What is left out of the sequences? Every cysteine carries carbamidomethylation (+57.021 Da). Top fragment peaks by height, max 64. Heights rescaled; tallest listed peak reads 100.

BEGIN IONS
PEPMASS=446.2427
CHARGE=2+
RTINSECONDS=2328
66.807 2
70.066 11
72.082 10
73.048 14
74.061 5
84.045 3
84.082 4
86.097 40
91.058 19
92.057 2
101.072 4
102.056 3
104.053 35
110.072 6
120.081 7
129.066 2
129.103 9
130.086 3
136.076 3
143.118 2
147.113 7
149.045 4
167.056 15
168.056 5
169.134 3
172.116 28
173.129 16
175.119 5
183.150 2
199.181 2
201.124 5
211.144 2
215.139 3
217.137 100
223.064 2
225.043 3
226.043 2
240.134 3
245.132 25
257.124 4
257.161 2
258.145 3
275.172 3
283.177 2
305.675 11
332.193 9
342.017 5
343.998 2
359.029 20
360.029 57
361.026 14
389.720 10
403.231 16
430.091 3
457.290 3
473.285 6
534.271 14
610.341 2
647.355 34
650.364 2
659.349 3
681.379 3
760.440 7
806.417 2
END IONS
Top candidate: MILMAGQK
Match confidence: confident
Calculated mass: 890.4718 Da; Precursor mass error: -1.0 ppm; Backbone bonds with an ion: 7 of 7; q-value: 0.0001; Species: Paracoccus denitrificans; Stretches of unproven order: none
Fragment ions: 217.137 a2, 86.097 immonium L/I, 104.053 immonium M, 647.355 y6, 245.132 b2, 403.231 y4, 534.271 y5, 332.193 y3, 129.103 y1-18, 147.113 y1, 760.440 y7, 84.082 immonium K-17, 101.072 immonium Q, 257.124 int(AGQ), 258.145 y2-17, 84.045 immonium Q-17, 130.086 y1-17, 275.172 y2, 129.066 int(AG), 257.161 y2-18

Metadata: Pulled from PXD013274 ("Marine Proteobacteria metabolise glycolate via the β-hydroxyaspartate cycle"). The analysed material came from Paracoccus denitrificans PD1222. Sample conditions: strain: PD1222; material: cells; time: mid-exponential phase; extract: SDS lysate, tryptic peptides (SP3). Proteolysis was carried out with trypsin. The experiment used Q Exactive as its mass spectrometer.